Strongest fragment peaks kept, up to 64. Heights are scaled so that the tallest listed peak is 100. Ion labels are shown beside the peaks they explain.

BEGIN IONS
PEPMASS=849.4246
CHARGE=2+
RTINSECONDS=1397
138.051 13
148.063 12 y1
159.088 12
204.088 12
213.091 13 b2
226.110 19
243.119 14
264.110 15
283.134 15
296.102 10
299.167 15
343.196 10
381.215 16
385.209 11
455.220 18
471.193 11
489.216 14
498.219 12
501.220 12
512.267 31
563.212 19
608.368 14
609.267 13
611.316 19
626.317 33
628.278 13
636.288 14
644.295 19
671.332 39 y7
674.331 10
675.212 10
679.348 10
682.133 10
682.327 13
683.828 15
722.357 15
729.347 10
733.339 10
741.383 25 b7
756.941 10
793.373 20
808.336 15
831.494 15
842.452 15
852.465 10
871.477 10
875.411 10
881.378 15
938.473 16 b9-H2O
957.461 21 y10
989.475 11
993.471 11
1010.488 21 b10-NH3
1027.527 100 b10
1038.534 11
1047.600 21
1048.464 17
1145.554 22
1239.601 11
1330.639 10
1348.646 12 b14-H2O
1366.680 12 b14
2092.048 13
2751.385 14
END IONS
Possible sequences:
1. DPSVTQLTNAPQGGLAE	90%
PTMs: none; Calculated monoisotopic mass: 1696.8268 Da; Mass error: +4.6 ppm; Explained intensity: 26%; Bonds covered: 5 of 16

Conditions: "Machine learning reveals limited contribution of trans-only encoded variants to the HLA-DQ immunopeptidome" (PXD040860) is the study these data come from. Taxonomy: Homo sapiens. The sample: run type: fraction series; strain: IHW09052; material: HLA-homozygous B lymphoblastoid cells; medium: RPMI with 15% fetal bovine serum and sodium pyruvate; extract: HLA-DQ-bound peptides (SPVL3 antibody affinity eluate); fraction: RP-HPLC fraction 20. A protease was not used on the sample before the peptides were measured. The instrument was TripleTOF 5600.